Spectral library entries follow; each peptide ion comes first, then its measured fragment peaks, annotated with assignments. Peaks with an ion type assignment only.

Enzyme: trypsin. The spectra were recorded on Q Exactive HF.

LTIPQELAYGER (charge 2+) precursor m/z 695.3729
(101.071 2) [imm(Q)]; (136.076 3) [imm(Y)]; (158.092 2) [y1-NH3]
(175.119 11) [y1]; (183.149 1) [IP-CO internal]; (187.144 12) [a2]
(197.129 20) [b2-H2O]; (198.123 7) [PQ-CO internal]; (211.145 1) [IP internal]
(215.139 16) [b2]; (226.119 26) [PQ internal]; (258.109 2) [QE internal]
(296.160 1) [ELA-H2O internal]; (310.212 7) [b3-H2O]; (314.170 1) [ELA internal]
(344.155 2) [y3-NH3]; (355.161 16) [PQE internal]; (361.183 7) [y3]
(371.194 1) [QEL internal]; (440.251 2) [TIPQ internal]; (468.246 6) [IPQE internal]
(474.233 6) [y8-H2O++]; (507.219 2) [y4-NH3]; (522.763 1) [y9-H2O++]
(523.252 11) [y9-NH3++]; (524.247 12) [y4]; (531.765 30) [y9++]
(539.283 3) [PQELA internal]; (588.308 2) [y10++]; (595.284 19) [y5]
(702.346 2) [PQELAY internal]; (708.368 22) [y6]; (819.405 3) [y7-H2O]
(837.411 39) [y7]; (947.453 2) [y8-H2O]; (948.445 9) [y8-NH3]
(965.470 21) [y8]; (1045.498 4) [y9-NH3]; (1062.522 100) [y9]
(1175.604 6) [y10]; (1276.653 1) [y11]
Match probability: 99%

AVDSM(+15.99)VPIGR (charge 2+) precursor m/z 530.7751
(86.097 53) [imm(L/I)]; (88.040 6) [imm(D)]; (143.118 100) [a2]
(158.092 4) [y1-NH3]; (171.113 33) [b2]; (175.119 22) [y1]
(232.141 10) [y2]; (235.076 7) [SM(+15.99) internal]; (258.145 5) [a3]
(286.140 14) [b3]; (332.091 6) [DSM(+15.99)-H2O internal]; (350.101 11) [DSM(+15.99) internal]
(425.254 9) [y4-NH3]; (442.278 81) [y4]; (541.347 26) [y5]
(624.383 7) [y6-CH4SO]; (688.378 10) [y6]; (711.415 19) [y7-CH4SO]
(775.415 17) [y7]; (826.443 43) [y8-CH4SO]; (890.442 33) [y8]
Match probability: 99%

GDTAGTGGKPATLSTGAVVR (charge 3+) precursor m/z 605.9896
(141.102 2) [PA-CO internal]; (145.097 6) [TA-CO internal]; (169.097 4) [PA internal]
(173.056 9) [b2]; (173.092 5) [TA internal]; (173.128 5) [LS-CO internal]
(175.119 9) [y1]; (186.124 15) [GK internal]; (199.071 6) [DT-H2O internal]
(201.123 4) [LS internal]; (217.082 2) [DT internal]; (243.145 8) [GGK internal]
(246.108 2) [a3]; (256.093 11) [b3-H2O]; (270.145 6) [PAT internal]
(274.103 9) [b3]; (327.129 6) [b4-H2O]; (344.192 2) [TGGK internal]
(444.294 2) [y4]; (501.315 21) [y5]; (536.313 5) [y11++]
(600.360 2) [y12++]; (602.362 16) [y6]; (657.381 4) [y14++]
(689.395 36) [y7]; (707.903 5) [y15++]; (727.416 2) [y16-H2O++]
(727.908 3) [y16-NH3++]; (736.415 14) [y16++]; (771.933 12) [y17++]
(802.477 13) [y8]; (903.526 13) [y9]; (974.556 7) [y10]
(1071.616 100) [y11]
Match probability: 99%